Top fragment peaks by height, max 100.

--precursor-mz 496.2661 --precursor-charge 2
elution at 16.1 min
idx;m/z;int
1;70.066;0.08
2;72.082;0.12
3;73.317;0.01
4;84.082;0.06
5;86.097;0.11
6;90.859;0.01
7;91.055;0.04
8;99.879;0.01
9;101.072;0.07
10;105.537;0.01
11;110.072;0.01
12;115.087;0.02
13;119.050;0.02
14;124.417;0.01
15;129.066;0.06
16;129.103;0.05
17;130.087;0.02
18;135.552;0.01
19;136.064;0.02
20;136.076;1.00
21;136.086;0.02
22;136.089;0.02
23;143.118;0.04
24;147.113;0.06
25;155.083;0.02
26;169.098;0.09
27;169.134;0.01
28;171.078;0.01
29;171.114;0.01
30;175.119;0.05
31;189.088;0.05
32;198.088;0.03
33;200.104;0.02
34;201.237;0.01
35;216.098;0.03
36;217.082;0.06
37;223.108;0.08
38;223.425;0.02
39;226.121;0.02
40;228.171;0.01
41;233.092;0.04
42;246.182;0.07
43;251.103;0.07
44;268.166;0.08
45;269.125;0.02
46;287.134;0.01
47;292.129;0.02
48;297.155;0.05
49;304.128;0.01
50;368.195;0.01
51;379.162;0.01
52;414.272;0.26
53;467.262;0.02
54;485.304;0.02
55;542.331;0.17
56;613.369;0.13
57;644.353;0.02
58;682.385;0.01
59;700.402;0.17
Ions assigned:
147.113,y1
246.182,y2
414.272,y4
542.331,y6
613.369,y7
700.402,y8
129.066,b2
292.129,b3
379.162,b4
129.103,y1-H2O
130.087,y1-NH3
228.171,y2-H2O
682.385,y8-H2O
101.072,a2
143.118,internal AV-CO
169.098,internal AP
171.114,internal AV
198.088,internal SAG-H2O
200.104,internal AGA
216.098,internal SAG
223.108,internal YS-CO
226.121,internal GAP
233.092,internal YS-H2O
251.103,internal YS
268.166,internal PAV
287.134,internal SAGA
297.155,internal AGAP
70.066,imm. P
72.082,imm. V
84.082,imm. K-NH3
136.076,imm. Y
Proposed peptide: GAYSAGAPAVK (very high)
Mods: none
Error: +4.2 ppm
Matched intensity: 82%
Backbone bonds with an ion: 7 of 10
Protein's organism: Sordaria macrospora
Observed mass: 990.518 Da
Order not fixed by the main ion series: G1-A2, G6-A7, P8-A9

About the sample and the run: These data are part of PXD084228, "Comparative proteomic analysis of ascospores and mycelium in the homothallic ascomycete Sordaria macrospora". Sample origin: Sordaria macrospora. Mycelium (liquid SWG, 4 days) or ascospores (solid SWG, 9-12 days) ground in liquid nitrogen, lysed; 12% SDS-PAGE lanes cut into 6 slices, in-gel digestion, C18 STAGE tips; nanoLC C18 on Q Exactive HF, data-dependent top-10 HCD. The digestion used trypsin. Instrument used: Q Exactive HF. Fragmentation used: HCD.